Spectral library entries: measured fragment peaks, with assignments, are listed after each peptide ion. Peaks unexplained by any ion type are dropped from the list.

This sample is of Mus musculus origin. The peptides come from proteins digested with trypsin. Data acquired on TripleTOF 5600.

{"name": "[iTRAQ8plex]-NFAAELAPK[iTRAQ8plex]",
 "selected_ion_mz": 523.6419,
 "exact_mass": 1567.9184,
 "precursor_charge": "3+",
 "peak_list": [[305.2102, 73, "intact tag"], [419.2536, 367, "b1"], [451.3146, 1000, "y1"], [538.3226, 136, "a2"], [548.3713, 130, "y2"], [566.3175, 298, "b2"], [619.4036, 68, "y3"], [620.3358, 62, "b3-NH3"], [637.3547, 355, "b3"], [708.3926, 447, "b4"], [809.4369, 97, "a5"], [837.4318, 746, "b5"], [950.5178, 94, "b6"]]}
Posterior probability: 99%

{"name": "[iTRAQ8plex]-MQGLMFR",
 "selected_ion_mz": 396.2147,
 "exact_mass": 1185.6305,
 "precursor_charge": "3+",
 "peak_list": [[101.0704, 97, "Q immonium"], [104.0511, 377, "M immonium"], [112.0865, 109, "R-NH3 immonium"], [158.0930, 575, "y1-NH3"], [175.1181, 1000, "y1"], [299.1684, 122, "int. QGL"], [305.1606, 501, "y2-NH3"], [305.2118, 583, "intact tag"], [322.1855, 451, "y2"], [408.2568, 187, "a1"], [436.1976, 169, "y3-NH3"], [436.2486, 533, "b1"], [453.2302, 722, "y3"], [564.3089, 102, "b2"], [566.3090, 134, "y4"], [621.3313, 138, "b3"], [623.3336, 753, "y5"], [734.3624, 328, "y6-NH3"], [751.3917, 122, "y6"]]}
Posterior probability: 99%

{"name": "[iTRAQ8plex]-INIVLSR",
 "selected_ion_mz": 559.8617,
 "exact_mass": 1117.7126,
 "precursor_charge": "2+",
 "peak_list": [[158.0927, 66, "y1-NH3"], [175.1187, 107, "y1"], [245.1256, 86, "y2-NH3"], [262.1507, 44, "y2"], [358.2120, 78, "y3-NH3"], [375.2360, 98, "y3"], [418.2999, 138, "b1"], [474.3064, 74, "y4"], [532.3361, 161, "b2"], [645.4214, 75, "b3"], [684.4135, 51, "y6-NH3"], [701.4308, 211, "y6"], [744.4938, 81, "b4"], [1118.7179, 1000, "prec"]]}
Posterior probability: 95%
Runners-up: [iTRAQ8plex]-LNLVLSR - 5%

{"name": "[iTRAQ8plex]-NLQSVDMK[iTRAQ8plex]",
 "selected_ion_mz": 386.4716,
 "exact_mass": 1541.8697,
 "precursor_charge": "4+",
 "peak_list": [[101.0686, 28, "Q immonium"], [104.0513, 60, "M immonium"], [302.1334, 50, "int. SVD"], [305.2095, 99, "intact tag"], [391.2556, 81, "a1"], [419.2523, 1000, "b1"], [451.3142, 372, "y1"], [504.3450, 54, "a2"], [532.3338, 154, "b2"], [582.3541, 105, "y2"], [660.4002, 27, "b3"], [697.3764, 87, "y3"], [729.4115, 53, "b4-H2O"]]}
Posterior probability: 99%